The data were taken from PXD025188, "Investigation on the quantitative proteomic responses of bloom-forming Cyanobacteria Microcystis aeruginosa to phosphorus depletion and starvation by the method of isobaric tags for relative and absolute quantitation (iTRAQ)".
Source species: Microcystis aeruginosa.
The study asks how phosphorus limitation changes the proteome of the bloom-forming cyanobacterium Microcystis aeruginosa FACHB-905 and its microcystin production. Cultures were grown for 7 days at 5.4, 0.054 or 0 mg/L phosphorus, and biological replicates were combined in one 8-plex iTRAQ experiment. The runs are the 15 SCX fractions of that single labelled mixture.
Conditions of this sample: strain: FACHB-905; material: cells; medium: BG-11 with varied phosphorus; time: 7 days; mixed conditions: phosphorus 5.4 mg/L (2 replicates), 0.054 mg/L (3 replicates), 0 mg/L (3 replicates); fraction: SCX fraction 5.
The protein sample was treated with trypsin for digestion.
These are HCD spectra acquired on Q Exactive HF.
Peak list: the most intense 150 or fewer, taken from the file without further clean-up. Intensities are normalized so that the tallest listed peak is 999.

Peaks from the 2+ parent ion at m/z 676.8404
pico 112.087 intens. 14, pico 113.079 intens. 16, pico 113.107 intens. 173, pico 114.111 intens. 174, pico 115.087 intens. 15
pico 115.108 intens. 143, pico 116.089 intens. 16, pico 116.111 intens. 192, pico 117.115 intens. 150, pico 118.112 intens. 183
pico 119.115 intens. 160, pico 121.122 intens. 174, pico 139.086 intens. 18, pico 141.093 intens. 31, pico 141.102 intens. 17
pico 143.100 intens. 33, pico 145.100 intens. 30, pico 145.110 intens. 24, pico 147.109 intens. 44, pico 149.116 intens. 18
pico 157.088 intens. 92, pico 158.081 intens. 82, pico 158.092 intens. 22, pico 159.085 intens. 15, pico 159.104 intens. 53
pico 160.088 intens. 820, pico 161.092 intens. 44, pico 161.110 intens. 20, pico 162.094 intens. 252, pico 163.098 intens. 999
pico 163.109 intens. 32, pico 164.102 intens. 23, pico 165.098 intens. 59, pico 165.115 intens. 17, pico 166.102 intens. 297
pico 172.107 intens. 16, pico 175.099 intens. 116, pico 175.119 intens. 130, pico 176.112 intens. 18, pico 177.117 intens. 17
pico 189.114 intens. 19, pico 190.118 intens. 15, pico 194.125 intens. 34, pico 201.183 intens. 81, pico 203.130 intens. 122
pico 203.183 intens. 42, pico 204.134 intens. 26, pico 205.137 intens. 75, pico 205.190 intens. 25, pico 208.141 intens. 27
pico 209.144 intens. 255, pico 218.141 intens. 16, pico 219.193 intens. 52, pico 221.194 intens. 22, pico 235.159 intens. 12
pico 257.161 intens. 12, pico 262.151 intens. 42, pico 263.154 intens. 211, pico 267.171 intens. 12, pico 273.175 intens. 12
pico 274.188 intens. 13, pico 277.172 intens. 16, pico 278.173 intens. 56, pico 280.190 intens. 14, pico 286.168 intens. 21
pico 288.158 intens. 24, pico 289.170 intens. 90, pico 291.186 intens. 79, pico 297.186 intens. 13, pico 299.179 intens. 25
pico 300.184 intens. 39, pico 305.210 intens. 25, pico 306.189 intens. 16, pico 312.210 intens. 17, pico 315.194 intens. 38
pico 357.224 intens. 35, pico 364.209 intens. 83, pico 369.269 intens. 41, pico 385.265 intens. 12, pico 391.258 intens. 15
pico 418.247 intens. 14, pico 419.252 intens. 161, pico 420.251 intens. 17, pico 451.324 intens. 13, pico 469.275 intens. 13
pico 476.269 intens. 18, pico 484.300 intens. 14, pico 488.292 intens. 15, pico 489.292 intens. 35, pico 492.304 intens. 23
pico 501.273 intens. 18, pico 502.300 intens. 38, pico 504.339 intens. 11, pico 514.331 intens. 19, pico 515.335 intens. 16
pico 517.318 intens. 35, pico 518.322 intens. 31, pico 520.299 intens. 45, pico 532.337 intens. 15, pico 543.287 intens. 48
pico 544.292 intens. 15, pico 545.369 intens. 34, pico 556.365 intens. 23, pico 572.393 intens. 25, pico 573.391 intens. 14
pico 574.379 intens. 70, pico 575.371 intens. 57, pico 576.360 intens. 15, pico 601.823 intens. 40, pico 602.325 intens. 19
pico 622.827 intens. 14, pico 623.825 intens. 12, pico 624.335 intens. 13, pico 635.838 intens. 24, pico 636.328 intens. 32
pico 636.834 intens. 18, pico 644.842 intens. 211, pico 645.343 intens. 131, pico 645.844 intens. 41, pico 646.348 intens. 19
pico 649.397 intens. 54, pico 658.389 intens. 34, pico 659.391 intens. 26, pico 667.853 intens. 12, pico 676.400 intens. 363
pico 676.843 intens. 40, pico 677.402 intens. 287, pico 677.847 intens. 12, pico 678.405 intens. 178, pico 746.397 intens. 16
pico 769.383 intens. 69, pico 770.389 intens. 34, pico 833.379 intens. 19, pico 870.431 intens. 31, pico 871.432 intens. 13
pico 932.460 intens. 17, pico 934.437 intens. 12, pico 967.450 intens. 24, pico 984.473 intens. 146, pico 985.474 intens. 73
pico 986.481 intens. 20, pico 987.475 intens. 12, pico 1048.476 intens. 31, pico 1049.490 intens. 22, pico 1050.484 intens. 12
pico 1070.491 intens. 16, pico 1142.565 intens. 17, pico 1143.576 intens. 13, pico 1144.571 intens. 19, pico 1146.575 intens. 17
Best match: (+304.21)-NTPEGEM(+15.99)VR
Chance of being right: 0.90
Alternative assignments: nothing close
Mods: an iTRAQ 8-plex tag on the N-terminus and oxidation on M7
Elemental formula: C48[13C]7H93N16[15N]O20S
Monoisotopic mass: 1351.6709 Da
Error: -3.4 ppm
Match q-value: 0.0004
Protein: Heat shock protein DnaJ-like (MAE_19950, B0JXJ0)
Position in protein: 275-283
Protein's organism: Microcystis aeruginosa
Residues whose order the peaks leave open: P3-E4, G5-E6
Labelled peaks: 112.087: Imm-R-NH3 | 113.107: reporter | 114.111: reporter | 115.108: reporter | 116.111: reporter | 117.115: reporter | 118.112: reporter | 119.115: reporter | 121.122: reporter | 175.119: y1 | 257.161: y2-NH3 | 274.188: y2 | 305.210: whole tag | 357.224: y3-CH4SO | 391.258: a1 | 419.252: b1 | 492.304: a2 | 502.300: b2-H2O | 520.299: b2 | 543.287: y5-CH4SO | 544.292: y5-CH4SO+i | 644.842: precursor-CH4SO²⁺ | 645.343: precursor-CH4SO²⁺+i | 645.844: precursor-CH4SO²⁺+2i | 646.348: precursor-CH4SO²⁺+3i | 676.843: precursor²⁺ | 746.397: b4 | 769.383: y7-CH4SO | 770.389: y7-CH4SO+i | 833.379: y7 | 870.431: y8-CH4SO | 871.432: y8-CH4SO+i | 932.460: b6 | 934.437: y8